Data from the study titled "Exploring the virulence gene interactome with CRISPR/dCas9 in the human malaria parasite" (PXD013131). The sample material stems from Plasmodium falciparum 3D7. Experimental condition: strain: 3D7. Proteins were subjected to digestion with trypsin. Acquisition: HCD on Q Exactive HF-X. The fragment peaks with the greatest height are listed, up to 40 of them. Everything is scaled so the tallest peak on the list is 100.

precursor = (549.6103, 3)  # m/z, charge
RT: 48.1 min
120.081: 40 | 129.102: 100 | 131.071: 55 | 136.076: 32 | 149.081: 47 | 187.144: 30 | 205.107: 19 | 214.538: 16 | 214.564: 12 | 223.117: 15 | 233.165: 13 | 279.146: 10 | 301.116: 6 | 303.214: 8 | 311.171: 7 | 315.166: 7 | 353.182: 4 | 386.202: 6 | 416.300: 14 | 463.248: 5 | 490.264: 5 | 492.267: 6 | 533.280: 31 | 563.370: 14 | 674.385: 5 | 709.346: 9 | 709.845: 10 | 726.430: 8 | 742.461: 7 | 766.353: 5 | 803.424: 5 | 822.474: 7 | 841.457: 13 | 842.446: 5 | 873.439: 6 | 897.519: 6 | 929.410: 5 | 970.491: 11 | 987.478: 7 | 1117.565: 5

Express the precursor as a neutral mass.
Taking the proton mass 1.00728 off the m/z and then multiplying by 3 gives 1645.809 Da.

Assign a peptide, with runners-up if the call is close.
TKGNEFEDYFLKR
Conf.: confident, 99%
Other possibilities: none

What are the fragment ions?
| m/z | ion |
|---|---|
| 303.214 | y2 |
| 416.300 | y3 |
| 563.370 | y4 |
| 726.430 | y5 |
| 841.457 | y6 |
| 970.491 | y7 |
| 1117.565 | y8 |
| 709.346 | y11++ |
| 301.116 | int(GNE) |
| 120.081 | Imm-F |
| 136.076 | Imm-Y |
| 709.845 | y11++ iso1 |

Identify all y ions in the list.
y2, y3, y4, y5, y6, y7, y8 and y11.